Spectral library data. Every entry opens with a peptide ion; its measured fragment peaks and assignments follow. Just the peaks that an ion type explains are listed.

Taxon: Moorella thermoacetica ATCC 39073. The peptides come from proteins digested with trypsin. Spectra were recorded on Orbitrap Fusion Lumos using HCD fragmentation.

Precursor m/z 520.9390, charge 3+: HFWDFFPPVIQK
- (110.072,13) [imm(H)]
- (120.081,100) [imm(F)]
- (129.103,9) [y1-H2O]
- (130.086,7) [y1-NH3]
- (147.113,12) [y1]
- (159.092,12) [imm(W)]
- (257.140,8) [a2]
- (285.132,22) [b2]
- (341.219,31) [y6++]
- (388.258,8) [y3]
- (584.376,35) [y5]
- (586.236,20) [b4]
- (681.431,57) [y6]
- (705.312,15) [a5]
- (733.307,34) [b5]
- (880.383,10) [b6]
ID confidence: 0.99

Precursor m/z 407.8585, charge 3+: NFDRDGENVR
- (120.081,49) [imm(F)]
- (158.093,29) [y1-NH3]
- (175.119,100) [y1]
- (234.124,25) [a2]
- (257.161,19) [y2-NH3]
- (274.187,31) [y2]
- (371.202,38) [y3-NH3]
- (387.161,24) [int DRD]
- (388.230,70) [y3]
- (423.214,41) [y7++]
- (480.729,60) [y8++]
- (554.264,33) [y9++]
- (574.296,76) [y5]
- (689.318,18) [y6]
ID confidence: 0.99

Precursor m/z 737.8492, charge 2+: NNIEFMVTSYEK
- (120.081,12) [imm(F)]
- (129.103,20) [y1-H2O]
- (130.086,8) [y1-NH3]
- (136.076,18) [imm(Y)]
- (147.113,18) [y1]
- (200.139,24) [int NI-CO]
- (201.099,10) [a2]
- (201.124,17) [int VT]
- (212.067,40) [b2-NH3]
- (228.135,13) [int NI]
- (229.094,100) [b2]
- (258.146,9) [y2-H2O]
- (276.156,10) [y2]
- (325.150,27) [b3-NH3]
- (342.177,29) [b3]
- (408.160,10) [int EFM]
- (439.219,23) [y3]
- (454.197,8) [b4-NH3]
- (526.252,31) [y4]
- (627.300,50) [y5]
- (726.368,32) [y6]
- (857.408,30) [y7]
- (1004.479,56) [y8]
- (1115.510,14) [y9-H2O]
- (1133.520,63) [y9]
ID confidence: 0.99

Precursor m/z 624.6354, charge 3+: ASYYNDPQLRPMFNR
- (120.081,16) [imm(F)]
- (131.082,4) [a2]
- (136.076,44) [imm(Y)]
- (175.119,14) [y1]
- (304.129,6) [b3-H2O]
- (571.299,7) [y9-NH3++]
- (579.814,100) [y9++]
- (637.331,5) [y10++]
- (664.323,6) [y5]
- (694.350,26) [y11++]
- (775.881,37) [y12++]
- (857.412,14) [y13++]
- (933.514,8) [y7]
ID confidence: 0.99